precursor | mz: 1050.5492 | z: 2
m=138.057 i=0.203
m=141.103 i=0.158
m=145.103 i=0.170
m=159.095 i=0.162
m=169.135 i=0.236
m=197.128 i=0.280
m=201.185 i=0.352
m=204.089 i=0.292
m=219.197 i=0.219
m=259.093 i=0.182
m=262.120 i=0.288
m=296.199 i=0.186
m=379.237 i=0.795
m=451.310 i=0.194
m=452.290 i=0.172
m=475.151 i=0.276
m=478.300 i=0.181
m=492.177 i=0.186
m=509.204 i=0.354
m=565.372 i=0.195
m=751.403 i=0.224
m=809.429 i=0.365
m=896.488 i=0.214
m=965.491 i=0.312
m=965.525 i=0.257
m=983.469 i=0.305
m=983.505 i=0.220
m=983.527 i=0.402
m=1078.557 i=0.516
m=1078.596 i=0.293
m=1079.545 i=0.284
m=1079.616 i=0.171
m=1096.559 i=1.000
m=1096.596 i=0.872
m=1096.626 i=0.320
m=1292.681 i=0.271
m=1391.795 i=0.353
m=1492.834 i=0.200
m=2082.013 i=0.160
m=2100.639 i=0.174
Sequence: [iTRAQ8plex]-FIEDSSIPVVTVFNND
Confidence in the match: 0.99
Modifications: an iTRAQ 8-plex tag on the N-terminus | Elemental formula: C88[13C]7H146N21[15N]O31 | Monoisotopic mass: 2099.0730 Da | Matched intensity: 33% | Bond coverage: 9 of 15 | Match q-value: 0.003 | From protein: Protein disulfide-isomerase (Ahy_A07g033739, A0A445C9Y8) | Location: 241-256 | Organism: Arachis hypogaea | Precursor neutral mass: 2099.084 Da | Termini: one end was not made by the enzyme
Ions assigned: int. PVV = 296.199; b1 = 452.290; y4-NH3 = 492.177; y4 = 509.204; b2 = 565.372; b4 = 809.429; b5 = 896.488; b6-H2O = 965.491; b6 = 983.505; b7-H2O = 1078.596; b7 = 1096.596; b10 = 1391.795; b11 = 1492.834

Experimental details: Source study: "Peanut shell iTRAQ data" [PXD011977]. Biological source: Arachis hypogaea. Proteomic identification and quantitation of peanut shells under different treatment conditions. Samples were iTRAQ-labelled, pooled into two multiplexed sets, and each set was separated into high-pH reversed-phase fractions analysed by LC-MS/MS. Sample conditions: run type: fraction series; material: shell; extract: high-pH reversed-phase peptide fraction; itraq channels: mixed treatment conditions. Digestion of the proteins employed trypsin. Tandem mass spectra were obtained on TripleTOF 5600.